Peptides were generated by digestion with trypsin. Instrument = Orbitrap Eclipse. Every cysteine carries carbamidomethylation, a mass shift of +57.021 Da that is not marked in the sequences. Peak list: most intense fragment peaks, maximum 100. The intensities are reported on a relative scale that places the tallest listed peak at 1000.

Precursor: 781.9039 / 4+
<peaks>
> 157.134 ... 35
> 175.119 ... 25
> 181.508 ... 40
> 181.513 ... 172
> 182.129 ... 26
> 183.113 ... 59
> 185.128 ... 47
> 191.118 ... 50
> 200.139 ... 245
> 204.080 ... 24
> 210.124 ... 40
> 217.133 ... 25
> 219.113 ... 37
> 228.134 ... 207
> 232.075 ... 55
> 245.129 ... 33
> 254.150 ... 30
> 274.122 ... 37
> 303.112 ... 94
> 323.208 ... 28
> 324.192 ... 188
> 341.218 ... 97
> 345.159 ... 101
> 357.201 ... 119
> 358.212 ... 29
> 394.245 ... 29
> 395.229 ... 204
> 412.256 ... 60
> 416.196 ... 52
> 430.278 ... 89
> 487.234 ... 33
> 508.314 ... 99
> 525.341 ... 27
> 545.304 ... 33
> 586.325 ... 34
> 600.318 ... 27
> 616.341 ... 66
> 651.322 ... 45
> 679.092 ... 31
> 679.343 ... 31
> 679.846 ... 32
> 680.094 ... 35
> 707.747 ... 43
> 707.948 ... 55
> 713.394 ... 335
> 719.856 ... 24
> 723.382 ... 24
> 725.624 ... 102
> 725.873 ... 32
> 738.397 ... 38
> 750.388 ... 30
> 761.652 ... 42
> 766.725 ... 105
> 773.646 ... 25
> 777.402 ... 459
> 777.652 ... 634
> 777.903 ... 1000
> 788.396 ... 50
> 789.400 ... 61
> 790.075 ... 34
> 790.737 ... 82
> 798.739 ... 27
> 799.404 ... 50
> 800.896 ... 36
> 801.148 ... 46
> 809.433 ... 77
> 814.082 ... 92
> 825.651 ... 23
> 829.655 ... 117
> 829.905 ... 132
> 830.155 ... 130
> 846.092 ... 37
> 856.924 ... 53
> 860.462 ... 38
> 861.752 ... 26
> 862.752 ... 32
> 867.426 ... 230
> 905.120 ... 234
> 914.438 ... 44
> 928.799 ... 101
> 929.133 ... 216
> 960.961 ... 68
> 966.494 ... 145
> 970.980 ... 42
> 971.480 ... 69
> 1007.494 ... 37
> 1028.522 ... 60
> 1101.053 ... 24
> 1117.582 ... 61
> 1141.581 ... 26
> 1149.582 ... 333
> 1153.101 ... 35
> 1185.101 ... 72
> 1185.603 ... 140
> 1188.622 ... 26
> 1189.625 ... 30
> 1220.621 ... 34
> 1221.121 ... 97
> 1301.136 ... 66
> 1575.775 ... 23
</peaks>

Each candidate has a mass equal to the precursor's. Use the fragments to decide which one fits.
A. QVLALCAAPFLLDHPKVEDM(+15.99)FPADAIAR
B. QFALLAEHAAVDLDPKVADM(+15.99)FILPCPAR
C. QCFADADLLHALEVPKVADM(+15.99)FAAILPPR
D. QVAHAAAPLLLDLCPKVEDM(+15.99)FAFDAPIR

A, peptide QVLALCAAPFLLDHPKVEDM(+15.99)FPADAIAR. The number of matched b and y ions is 27 for A, 2 for B, 1 for C and 3 for D.

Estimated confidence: 99%
Marked peaks:
LA-CO internal: 157.134
y1: 175.119
LA internal: 185.128
a2: 200.139
CA-CO internal: 204.080
b2-H2O: 210.124
PF-CO internal: 217.133
b2: 228.134
CA internal: 232.075
PF internal: 245.129
LC internal: 274.122
CAA internal: 303.112
b3-H2O: 323.208
b3-NH3: 324.192
b3: 341.218
ALC internal: 345.159
y7 2+: 357.201
PFL internal: 358.212
b4-H2O: 394.245
b4-NH3: 395.229
b4: 412.256
ALCA internal: 416.196
y4: 430.278
b5-NH3: 508.314
b5: 525.341
y5: 545.304
PFLLD internal: 586.325
y6: 616.341
y7: 713.394
PFLLDH internal: 723.382
b7-H2O: 738.397
y20 3+: 766.725
precursor-H2O 4+: 777.402
precursor-NH3 4+: 777.652
precursor-NH3 4+ isotope: 777.903
y14 2+: 788.396
b8-H2O: 809.433
y22 3+: 814.082
y15 2+: 856.924
y8: 860.462
y23 3+: 867.426
y24 3+: 905.120
y16 2+: 914.438
y25 3+: 928.799
y25 3+ isotope: 929.133
y26 3+: 966.494
y17 2+: 970.980
y17 2+ isotope: 971.480
y9: 1007.494
y19 2+: 1101.053
y20-CH4SO 2+: 1117.582
y20 2+: 1149.582
y21-CH4SO 2+: 1153.101
y21 2+: 1185.101
y21 2+ isotope: 1185.603
y22-CH4SO 2+: 1188.622
y22 2+: 1220.621
y14: 1575.775